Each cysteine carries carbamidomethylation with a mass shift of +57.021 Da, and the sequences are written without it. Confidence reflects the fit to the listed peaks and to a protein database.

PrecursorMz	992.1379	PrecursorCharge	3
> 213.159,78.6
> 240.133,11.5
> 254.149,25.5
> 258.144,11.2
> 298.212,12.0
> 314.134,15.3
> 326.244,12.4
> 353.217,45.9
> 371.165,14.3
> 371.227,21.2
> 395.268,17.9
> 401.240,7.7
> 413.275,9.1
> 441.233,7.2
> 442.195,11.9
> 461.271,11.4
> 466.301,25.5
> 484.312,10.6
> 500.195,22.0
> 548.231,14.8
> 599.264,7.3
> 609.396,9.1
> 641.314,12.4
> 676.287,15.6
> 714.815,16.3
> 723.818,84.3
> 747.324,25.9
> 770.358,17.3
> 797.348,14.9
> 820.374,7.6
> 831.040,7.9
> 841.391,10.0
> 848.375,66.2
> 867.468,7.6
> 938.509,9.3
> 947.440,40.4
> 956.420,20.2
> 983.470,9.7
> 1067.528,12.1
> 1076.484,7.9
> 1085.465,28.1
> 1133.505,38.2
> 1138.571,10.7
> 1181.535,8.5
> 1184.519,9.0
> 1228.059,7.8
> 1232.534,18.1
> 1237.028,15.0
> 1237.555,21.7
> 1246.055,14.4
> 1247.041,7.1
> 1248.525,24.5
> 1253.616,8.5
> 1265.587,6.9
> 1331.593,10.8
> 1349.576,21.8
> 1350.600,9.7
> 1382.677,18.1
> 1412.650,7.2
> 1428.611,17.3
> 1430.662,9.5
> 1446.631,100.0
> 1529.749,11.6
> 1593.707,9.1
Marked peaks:
y4	461.271
y7 +KYD	867.468
y12	1412.650
y22^2	1246.055
b2 +VI	213.159
b3 +I	326.244
b4 +S	413.275
b5 +A	484.312
y22-H2O^2	1237.028
b4-H2O	395.268
b5-H2O	466.301
int PSADA	442.195
Suggested sequence: VIISAPSADAPM[Oxidation]FVM[Oxidation]GMNQDKYDNSLK - 60%; alternatively VIISAPSADAPMFVM[Oxidation]GM[Oxidation]NQDKYDNSLK - 20%; alternatively VIISAPSADAPM[Oxidation]FVMGM[Oxidation]NQDKYDNSLK - 10%
Measured neutral mass: 2973.392 Da
Further peaks fit a co-eluting peptide: VVVPTIEEAEADEFPTDGEVTAQEEDR, 3+, precursor 992.46. Ions: b3 298.212, y4 548.231, b6 609.396, y5 676.287, y6 747.324, y7 848.375, y8 947.440, y9 1076.484, y10 1133.505, y11 1248.525, y12 1349.576, b13 1382.677, y13 1446.631, y14 1593.707

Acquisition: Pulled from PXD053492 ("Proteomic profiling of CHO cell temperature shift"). Derived from Cricetulus griseus. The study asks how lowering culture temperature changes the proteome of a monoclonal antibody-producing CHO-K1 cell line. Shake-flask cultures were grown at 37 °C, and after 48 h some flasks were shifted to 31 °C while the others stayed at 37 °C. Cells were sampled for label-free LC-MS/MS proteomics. Proteins were proteolysed with trypsin. Acquisition: HCD on Orbitrap Eclipse.